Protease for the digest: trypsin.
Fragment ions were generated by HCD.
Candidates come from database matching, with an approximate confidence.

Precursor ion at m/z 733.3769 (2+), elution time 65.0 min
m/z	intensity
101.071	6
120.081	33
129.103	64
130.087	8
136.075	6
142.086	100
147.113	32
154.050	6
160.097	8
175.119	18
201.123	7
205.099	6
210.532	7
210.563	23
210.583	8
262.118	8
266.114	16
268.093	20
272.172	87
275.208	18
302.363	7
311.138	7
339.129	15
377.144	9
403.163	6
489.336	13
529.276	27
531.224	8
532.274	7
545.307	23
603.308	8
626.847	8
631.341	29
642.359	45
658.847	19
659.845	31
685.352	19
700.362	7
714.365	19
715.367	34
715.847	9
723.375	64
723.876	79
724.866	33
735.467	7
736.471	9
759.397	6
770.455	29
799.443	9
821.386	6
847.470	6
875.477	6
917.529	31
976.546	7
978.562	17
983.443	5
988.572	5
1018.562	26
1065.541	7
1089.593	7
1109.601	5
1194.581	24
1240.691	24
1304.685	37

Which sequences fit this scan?
FGGDATFKLQEPR
Est. probability: 99%

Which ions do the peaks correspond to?
immonium Q = 101.07, immonium F = 120.08, y1 = 175.12, b2 = 205.10, b3 = 262.12, y2 = 272.17, b4 = 377.14, y4 = 529.28, b6-H2O = 531.22, y9^2 = 545.31, y11^2 = 631.34, y5 = 642.36, y12^2 = 659.85, precursor-NH3^2 = 724.87, y6 = 770.46, y7 = 917.53, y8 = 1018.56, b10 = 1065.54, y9 = 1089.59, b11 = 1194.58

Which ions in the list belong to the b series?
b2, b3, b4, b10 and b11.

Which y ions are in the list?
y1, y2, y4, y5, y6, y7, y8, y9, y11 and y12.

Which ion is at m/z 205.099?
That peak, m/z 205.099, is b2: the first 2 residues (FG), charge 1+.

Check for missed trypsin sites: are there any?
Cleavage was missed after K8, for a total of 1.